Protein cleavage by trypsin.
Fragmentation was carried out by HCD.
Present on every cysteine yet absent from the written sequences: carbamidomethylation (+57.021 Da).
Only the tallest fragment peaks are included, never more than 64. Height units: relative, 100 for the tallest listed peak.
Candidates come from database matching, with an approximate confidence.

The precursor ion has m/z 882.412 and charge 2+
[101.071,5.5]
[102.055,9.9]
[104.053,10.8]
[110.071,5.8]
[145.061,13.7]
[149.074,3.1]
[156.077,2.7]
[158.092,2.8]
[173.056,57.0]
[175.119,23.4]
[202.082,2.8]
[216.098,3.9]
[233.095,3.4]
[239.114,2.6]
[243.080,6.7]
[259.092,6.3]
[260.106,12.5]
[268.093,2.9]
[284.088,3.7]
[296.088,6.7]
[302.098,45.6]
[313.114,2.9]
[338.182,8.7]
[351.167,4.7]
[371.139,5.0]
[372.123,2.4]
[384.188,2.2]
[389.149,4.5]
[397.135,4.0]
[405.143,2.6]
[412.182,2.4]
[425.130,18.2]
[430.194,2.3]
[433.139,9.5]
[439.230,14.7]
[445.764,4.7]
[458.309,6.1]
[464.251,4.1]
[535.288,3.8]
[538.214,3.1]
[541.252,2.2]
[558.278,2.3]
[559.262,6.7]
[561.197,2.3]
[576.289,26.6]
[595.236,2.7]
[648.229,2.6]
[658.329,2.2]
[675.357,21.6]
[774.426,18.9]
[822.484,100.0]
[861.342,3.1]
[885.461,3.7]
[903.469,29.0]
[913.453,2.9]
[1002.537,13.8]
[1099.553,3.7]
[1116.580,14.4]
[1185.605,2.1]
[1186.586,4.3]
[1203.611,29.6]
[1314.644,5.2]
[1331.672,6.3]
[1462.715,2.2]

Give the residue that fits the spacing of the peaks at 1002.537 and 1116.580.
The two peaks differ by 114.043; this matches asparagine (N), residue mass 114.043.

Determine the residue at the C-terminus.
Arginine, written R.

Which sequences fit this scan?
(carb)-EEMQSNVEVVHTYR, good

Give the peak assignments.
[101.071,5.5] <Q immonium>
[102.055,9.9] <E immonium>
[104.053,10.8] <M immonium>
[110.071,5.8] <H immonium>
[145.061,13.7] <a1>
[149.074,3.1] <none>
[156.077,2.7] <none>
[158.092,2.8] <y1-NH3>
[173.056,57.0] <b1>
[175.119,23.4] <y1>
[202.082,2.8] <int SN>
[216.098,3.9] <int QS>
[233.095,3.4] <none>
[239.114,2.6] <int HT>
[243.080,6.7] <none>
[259.092,6.3] <none>
[260.106,12.5] <int MQ>
[268.093,2.9] <none>
[284.088,3.7] <b2-H2O>
[296.088,6.7] <none>
[302.098,45.6] <b2>
[313.114,2.9] <none>
[338.182,8.7] <y2>
[351.167,4.7] <none>
[371.139,5.0] <int EMQ-H2O>
[372.123,2.4] <none>
[384.188,2.2] <none>
[389.149,4.5] <int EMQ>
[397.135,4.0] <none>
[405.143,2.6] <a3>
[412.182,2.4] <none>
[425.130,18.2] <none>
[430.194,2.3] <int SNVE>
[433.139,9.5] <b3>
[439.230,14.7] <y3>
[445.764,4.7] <none>
[458.309,6.1] <none>
[464.251,4.1] <none>
[535.288,3.8] <none>
[538.214,3.1] <none>
[541.252,2.2] <none>
[558.278,2.3] <y4-H2O>
[559.262,6.7] <y4-NH3>
[561.197,2.3] <b4>
[576.289,26.6] <y4>
[595.236,2.7] <none>
[648.229,2.6] <b5>
[658.329,2.2] <y5-NH3>
[675.357,21.6] <y5>
[774.426,18.9] <y6>
[822.484,100.0] <none>
[861.342,3.1] <b7>
[885.461,3.7] <y7-H2O>
[903.469,29.0] <y7>
[913.453,2.9] <none>
[1002.537,13.8] <y8>
[1099.553,3.7] <y9-NH3>
[1116.580,14.4] <y9>
[1185.605,2.1] <y10-H2O>
[1186.586,4.3] <y10-NH3>
[1203.611,29.6] <y10>
[1314.644,5.2] <y11-NH3>
[1331.672,6.3] <y11>
[1462.715,2.2] <y12>

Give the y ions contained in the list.
y1, y2, y3, y4, y5, y6, y7, y8, y9, y10, y11 and y12.

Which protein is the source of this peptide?
Protein NDRG1 (NDRG1, Q92597), residues 199 to 212.

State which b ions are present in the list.
b1, b2, b3, b4, b5 and b7.

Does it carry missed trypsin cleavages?
Zero missed sites.